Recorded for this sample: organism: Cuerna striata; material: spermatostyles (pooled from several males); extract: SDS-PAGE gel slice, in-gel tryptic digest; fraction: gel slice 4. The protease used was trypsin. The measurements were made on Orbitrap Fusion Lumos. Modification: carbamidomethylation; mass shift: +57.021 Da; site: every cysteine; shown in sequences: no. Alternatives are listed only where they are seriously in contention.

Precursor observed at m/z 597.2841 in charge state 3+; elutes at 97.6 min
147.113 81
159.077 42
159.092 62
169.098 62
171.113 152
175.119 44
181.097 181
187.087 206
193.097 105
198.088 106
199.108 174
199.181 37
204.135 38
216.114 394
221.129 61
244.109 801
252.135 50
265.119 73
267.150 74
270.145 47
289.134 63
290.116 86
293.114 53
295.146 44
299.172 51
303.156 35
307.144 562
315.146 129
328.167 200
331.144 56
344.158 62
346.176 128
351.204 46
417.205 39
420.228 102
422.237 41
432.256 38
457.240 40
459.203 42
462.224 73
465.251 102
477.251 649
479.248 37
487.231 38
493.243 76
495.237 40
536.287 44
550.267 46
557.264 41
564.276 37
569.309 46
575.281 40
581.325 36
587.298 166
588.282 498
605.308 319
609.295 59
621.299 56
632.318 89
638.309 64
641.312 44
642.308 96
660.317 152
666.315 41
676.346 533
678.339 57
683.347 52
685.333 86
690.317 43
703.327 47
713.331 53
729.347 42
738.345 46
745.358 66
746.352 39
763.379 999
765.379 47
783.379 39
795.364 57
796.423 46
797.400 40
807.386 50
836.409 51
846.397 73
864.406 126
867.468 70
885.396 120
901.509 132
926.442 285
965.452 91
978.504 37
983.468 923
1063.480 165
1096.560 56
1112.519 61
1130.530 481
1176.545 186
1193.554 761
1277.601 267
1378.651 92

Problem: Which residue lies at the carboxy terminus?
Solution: K, lysine.

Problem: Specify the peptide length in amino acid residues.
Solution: Its length is 16 residues.

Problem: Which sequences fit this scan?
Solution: GWAPTFFGYSAQGLCK (confident, 99%)

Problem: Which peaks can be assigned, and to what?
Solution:
y7: 763.379
y9: 983.468
b2: 244.109
y4: 477.251
y2: 307.144
y6: 676.346
y5-NH3: 588.282
y10: 1130.530
a2: 216.114
y5: 605.308
y8: 926.442
y11: 1277.601
internal PTF-H2O: 328.167
internal PT-H2O: 181.097
internal PT: 199.108
b6: 660.317
internal GL: 171.113
b3: 315.146
internal PTF: 346.176
b8: 864.406
y3: 420.228
b6-H2O: 642.308
y12: 1378.651
y9-H2O: 965.452
a6: 632.318
y2-NH3: 290.116
y1: 147.113
internal PTFF: 493.243
internal FF-CO: 267.150
b8-H2O: 846.397
y2-H2O: 289.134
internal SAQG: 344.158
imm. W: 159.092
internal AP: 169.098
y10-H2O: 1112.519
internal GLC: 331.144
internal PTFFGY: 713.331
a8: 836.409
internal QGL: 299.172
b7: 807.386
internal APT-H2O: 252.135
internal APT: 270.145
internal PTFFG: 550.267
internal FF: 295.146
internal QGLC: 459.203
y13-H2O²⁺: 729.347
internal SA: 159.077
b5-H2O: 495.237
y7-NH3: 746.352
y5²⁺: 303.156

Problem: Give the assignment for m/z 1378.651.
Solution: The ion y12 accounts for m/z 1378.651: the last 12 residues (TFFGYSAQGLCK), charge 1+.

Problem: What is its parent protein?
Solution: Phosphate carrier protein, mitochondrial (g.14642, A0A1B6FKJ6, Cuerna arida), residues 114 to 129 (not unique: other genes encoding it, 1).